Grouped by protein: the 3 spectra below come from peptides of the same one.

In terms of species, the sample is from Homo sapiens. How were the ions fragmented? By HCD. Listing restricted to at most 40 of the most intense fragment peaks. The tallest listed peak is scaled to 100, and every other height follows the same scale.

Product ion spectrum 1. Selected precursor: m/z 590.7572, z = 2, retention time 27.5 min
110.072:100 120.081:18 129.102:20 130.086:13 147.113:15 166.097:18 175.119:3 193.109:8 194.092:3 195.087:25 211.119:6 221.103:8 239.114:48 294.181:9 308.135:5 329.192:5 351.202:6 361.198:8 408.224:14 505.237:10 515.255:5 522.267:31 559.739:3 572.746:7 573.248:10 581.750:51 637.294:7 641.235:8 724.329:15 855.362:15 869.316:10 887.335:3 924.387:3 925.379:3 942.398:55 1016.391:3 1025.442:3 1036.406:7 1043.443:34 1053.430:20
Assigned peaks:
* 110.072 = Imm-H
* 120.081 = Imm-F
* 129.102 = y1-H2O
* 130.086 = y1-NH3
* 147.113 = y1
* 211.119 = a2
* 221.103 = b2-H2O
* 239.114 = b2
* 294.181 = y2
* 308.135 = b3-H2O
* 351.202 = y3
* 408.224 = y4
* 505.237 = y5-NH3
* 522.267 = y5
* 581.750 = prec-H2O++
* 637.294 = y6
* 641.235 = b6-H2O
* 724.329 = y7
* 855.362 = y8
* 869.316 = b9-H2O
* 887.335 = b9
* 924.387 = y9-H2O
* 925.379 = y9-NH3
* 942.398 = y9
* 1016.391 = b10-H2O
* 1025.442 = y10-H2O
* 1043.443 = y10
Rank 1: HTSMSDNGGFK
Confidence in the match: 99%
Other possibilities: n/a

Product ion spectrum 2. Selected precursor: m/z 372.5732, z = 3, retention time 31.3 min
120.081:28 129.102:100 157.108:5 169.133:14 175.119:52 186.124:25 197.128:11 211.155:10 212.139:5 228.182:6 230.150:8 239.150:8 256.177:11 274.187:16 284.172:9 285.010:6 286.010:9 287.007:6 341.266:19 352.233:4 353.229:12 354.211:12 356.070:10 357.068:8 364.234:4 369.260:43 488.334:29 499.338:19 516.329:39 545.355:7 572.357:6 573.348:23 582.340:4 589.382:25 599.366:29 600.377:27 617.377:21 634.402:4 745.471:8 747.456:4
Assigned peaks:
* 120.081 = b2-NH3++
* 157.108 = y1-H2O
* 169.133 = PV-CO internal
* 175.119 = y1
* 186.124 = y3++
* 197.128 = PV internal
* 212.139 = TK-H2O internal
* 228.182 = a2
* 230.150 = TK internal
* 239.150 = b2-NH3
* 256.177 = b2
* 274.187 = y2
* 341.266 = a3
* 352.233 = b3-NH3
* 353.229 = y3-H2O
* 354.211 = y3-NH3
* 364.234 = b6-H2O++
* 369.260 = b3
* 488.334 = a4
* 499.338 = y4
* 516.329 = b4
* 589.382 = a5
* 599.366 = b5-H2O
* 600.377 = y5
* 617.377 = b5
* 745.471 = b6
* 747.456 = y6
Rank 1: RVIFTKPVR
Confidence in the match: 99%
Other possibilities: n/a

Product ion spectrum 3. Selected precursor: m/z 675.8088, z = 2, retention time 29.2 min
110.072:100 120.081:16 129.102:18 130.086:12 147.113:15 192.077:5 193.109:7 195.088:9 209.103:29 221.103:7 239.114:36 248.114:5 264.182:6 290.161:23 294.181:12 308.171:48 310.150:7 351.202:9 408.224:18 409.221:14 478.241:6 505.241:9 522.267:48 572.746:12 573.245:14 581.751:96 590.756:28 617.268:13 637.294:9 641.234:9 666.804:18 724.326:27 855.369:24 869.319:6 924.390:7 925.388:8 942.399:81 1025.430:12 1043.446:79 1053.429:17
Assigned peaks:
* 110.072 = Imm-H
* 120.081 = Imm-F
* 129.102 = y1-H2O
* 130.086 = y1-NH3
* 147.113 = y1
* 209.103 = AH internal
* 221.103 = HT-H2O internal
* 239.114 = HT internal
* 290.161 = b3-H2O
* 294.181 = y2
* 308.171 = b3
* 310.150 = AHT internal
* 351.202 = y3
* 408.224 = y4
* 409.221 = b4
* 478.241 = b5-H2O
* 505.241 = y5-NH3
* 522.267 = y5
* 581.751 = y11-H2O++
* 590.756 = y11++
* 617.268 = y12-H2O++
* 637.294 = y6
* 666.804 = prec-H2O++
* 724.326 = y7
* 855.369 = y8
* 924.390 = y9-H2O
* 925.388 = b9-H2O
* 942.399 = y9
* 1025.430 = y10-H2O
* 1043.446 = y10
Rank 1: VAHTSMSDNGGFK
Confidence in the match: 99%
Other possibilities: n/a

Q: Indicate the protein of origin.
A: U5 small nuclear ribonucleoprotein TSSC4 (TSSC4, Q9Y5U2).

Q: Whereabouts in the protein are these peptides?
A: VAHTSMSDNGGFK (111-123), HTSMSDNGGFK (113-123), RVIFTKPVR (212-220).

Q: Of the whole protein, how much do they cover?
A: 22 of 329 residues covered (7%).